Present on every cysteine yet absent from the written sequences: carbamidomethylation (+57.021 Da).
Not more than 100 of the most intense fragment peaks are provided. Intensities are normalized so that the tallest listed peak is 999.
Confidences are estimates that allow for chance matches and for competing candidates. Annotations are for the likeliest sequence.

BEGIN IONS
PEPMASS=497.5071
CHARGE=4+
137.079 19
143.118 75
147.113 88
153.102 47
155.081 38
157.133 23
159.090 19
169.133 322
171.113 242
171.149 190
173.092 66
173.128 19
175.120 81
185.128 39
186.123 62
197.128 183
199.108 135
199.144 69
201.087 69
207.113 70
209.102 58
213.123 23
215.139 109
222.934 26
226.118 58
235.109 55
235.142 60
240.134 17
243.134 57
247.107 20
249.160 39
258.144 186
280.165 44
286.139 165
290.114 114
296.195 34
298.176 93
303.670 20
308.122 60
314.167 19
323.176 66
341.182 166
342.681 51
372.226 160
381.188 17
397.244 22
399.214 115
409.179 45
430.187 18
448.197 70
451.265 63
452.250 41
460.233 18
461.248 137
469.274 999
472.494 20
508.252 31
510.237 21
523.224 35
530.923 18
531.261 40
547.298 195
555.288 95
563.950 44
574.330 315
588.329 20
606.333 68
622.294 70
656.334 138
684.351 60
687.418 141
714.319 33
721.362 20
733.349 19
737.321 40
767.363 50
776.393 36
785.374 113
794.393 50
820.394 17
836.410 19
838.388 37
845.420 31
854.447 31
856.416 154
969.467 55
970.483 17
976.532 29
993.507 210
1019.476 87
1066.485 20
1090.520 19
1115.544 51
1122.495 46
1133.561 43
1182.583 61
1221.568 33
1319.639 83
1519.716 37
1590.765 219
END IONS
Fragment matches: 147.113 y1; 171.113 a2; 199.108 b2; 235.142 y4 2+; 258.144 y2-NH3; 280.165 b3-H2O; 296.195 internal PVV; 298.176 b3; 303.670 y5 2+; 372.226 y3; 397.244 b4; 409.179 internal AEAH; 451.265 y4-H2O; 452.250 y4-NH3; 460.233 b9 2+; 469.274 y4; 530.923 y14 3+; 563.950 y15 3+; 606.333 y5; 836.410 y15-H2O 2+; 845.420 y15 2+; 854.447 y7; 969.467 y8; 1115.544 b11-H2O; 1133.561 b11; 1182.583 y10; 1319.639 y11; 1519.716 y13; 1590.765 y14
Peptide: TPVVAEAHNVDTFHPPQK [very high]
Precursor error: +1.7 ppm

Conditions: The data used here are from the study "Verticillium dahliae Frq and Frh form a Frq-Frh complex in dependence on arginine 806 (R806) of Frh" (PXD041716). The sample under study is from Verticillium dahliae JR2. Experimental condition: strain: JR2; material: mycelium; medium: simulated xylem medium; time: 2 days; extract: GFP pull-down eluate. Protease used: trypsin. Measurements were performed with Q Exactive HF as the instrument. Charge deconvolution was applied to those fragments whose charge was readable.